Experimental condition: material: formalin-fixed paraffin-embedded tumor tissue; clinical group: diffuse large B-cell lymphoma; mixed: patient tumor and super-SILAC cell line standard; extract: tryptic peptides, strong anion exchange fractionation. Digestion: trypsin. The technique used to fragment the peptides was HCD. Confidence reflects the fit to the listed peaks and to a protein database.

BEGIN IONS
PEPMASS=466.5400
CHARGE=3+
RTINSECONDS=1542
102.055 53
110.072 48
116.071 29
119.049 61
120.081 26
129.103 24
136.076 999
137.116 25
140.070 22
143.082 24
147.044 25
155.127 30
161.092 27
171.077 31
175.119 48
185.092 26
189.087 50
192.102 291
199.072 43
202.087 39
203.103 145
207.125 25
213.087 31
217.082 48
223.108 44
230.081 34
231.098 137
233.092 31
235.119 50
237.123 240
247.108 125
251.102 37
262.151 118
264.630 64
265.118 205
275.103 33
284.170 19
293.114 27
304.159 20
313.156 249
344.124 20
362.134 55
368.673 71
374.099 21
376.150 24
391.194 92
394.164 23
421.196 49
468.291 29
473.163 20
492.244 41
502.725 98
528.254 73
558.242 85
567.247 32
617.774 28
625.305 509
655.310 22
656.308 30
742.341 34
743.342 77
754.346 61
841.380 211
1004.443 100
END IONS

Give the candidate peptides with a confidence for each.
YTEYSEPHESR
P(correct): 0.99

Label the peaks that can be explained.
ion	m/z
y1	175.119
y2	262.151
y3	391.194
y4	528.254
y4 2+	264.630
y5	625.305
y5 2+	313.156
y6	754.346
y7	841.380
y7 2+	421.196
y8	1004.443
y8 2+	502.725
y9 2+	567.247
y10 2+	617.774
b2	265.118
b3	394.164
y6-H2O 2+	368.673
y9-H2O 2+	558.242
b2-H2O	247.108
b3-H2O	376.150
a2	237.123
int. SE-CO	189.087
int. SE-H2O	199.072
int. TE-CO	203.103
int. PH-CO	207.125
int. TE-H2O	213.087
int. SE	217.082
int. YS-CO	223.108
int. TE	231.098
int. YS-H2O	233.092
int. PH	235.119
int. YS	251.102
int. EY-H2O	275.103
int. EY	293.114
immonium E	102.055
immonium H	110.072
immonium Y	136.076

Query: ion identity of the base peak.
The ion immonium Y accounts for m/z 136.076: the immonium ion of tyrosine.

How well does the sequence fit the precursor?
+6.2 ppm, based on a calculated m/z of 466.5371.

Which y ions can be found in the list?
y1, y2, y3, y4, y5, y6, y7, y8, y9 and y10.

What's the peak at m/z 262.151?
mz=262.151; ion=y2; description=the last 2 residues (SR), charge 1+